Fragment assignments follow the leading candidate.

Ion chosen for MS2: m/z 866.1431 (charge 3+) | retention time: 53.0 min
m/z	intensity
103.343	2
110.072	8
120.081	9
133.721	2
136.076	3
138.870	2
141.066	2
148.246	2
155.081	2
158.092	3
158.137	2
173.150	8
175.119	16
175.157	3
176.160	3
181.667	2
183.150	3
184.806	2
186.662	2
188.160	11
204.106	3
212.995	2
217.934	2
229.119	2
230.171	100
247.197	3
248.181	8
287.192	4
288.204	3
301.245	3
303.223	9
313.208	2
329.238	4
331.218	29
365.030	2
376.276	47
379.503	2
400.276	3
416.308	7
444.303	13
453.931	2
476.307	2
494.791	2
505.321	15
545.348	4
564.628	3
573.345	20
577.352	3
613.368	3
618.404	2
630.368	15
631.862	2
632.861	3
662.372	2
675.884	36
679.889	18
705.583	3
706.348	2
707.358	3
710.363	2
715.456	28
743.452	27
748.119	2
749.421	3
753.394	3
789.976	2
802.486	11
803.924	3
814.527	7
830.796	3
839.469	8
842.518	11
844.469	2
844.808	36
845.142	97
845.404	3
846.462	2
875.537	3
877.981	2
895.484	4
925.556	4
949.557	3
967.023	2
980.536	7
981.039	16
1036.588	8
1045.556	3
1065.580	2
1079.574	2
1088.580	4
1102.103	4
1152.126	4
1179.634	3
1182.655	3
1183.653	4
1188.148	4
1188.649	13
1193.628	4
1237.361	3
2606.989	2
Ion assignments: 376.276 = y1+, 505.321 = y2+, 618.404 = y3+, 715.456 = y4+, 802.486 = y5+, 949.557 = y6+, 1036.588 = y7+, 675.884 = y10++, 331.218 = b1+, 444.303 = b2+, 573.345 = b3+, 630.368 = b4+, 743.452 = b5+, 842.518 = b6+, 925.556 = b7-CH4SO+, 1182.655 = b10-CH4SO+, 303.223 = a1+, 416.308 = a2+, 545.348 = a3+, 814.527 = a6+, 844.808 = precursor-CH4SO+++, 120.081 = immonium F, 230.171 = intact tag, 845.142 = precursor-CH4SO+++ isotope, 1183.653 = b10-CH4SO+ isotope
Interpretation: [+229.1629]-TIEGIVM[+15.9949]AADSARSFSPLEK[+229.1629] (very high)
Formula: C108[13C]8H192N26[15N]2O36S; Monoisotopic mass: 2595.3984 Da; Error: +3.5 ppm; Bond coverage: 14 of 19; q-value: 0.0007; Measured neutral mass: 2595.407 Da; Order not fixed by the main ion series: M7-D10, S11-R13

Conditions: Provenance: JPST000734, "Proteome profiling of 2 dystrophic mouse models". Organism of origin: Mus musculus. The sample: strain: C57BL/6 background; material: tibialis anterior muscle; health: mixed: healthy and Duchenne muscular dystrophy models; time: 80 weeks of age; multiplexed genotypes: wild type, mdx, mdx52 (3 mice each); fraction: IEF fraction 60. enzyme=trypsin. Precursors were fragmented using HCD; instrument: Q Exactive.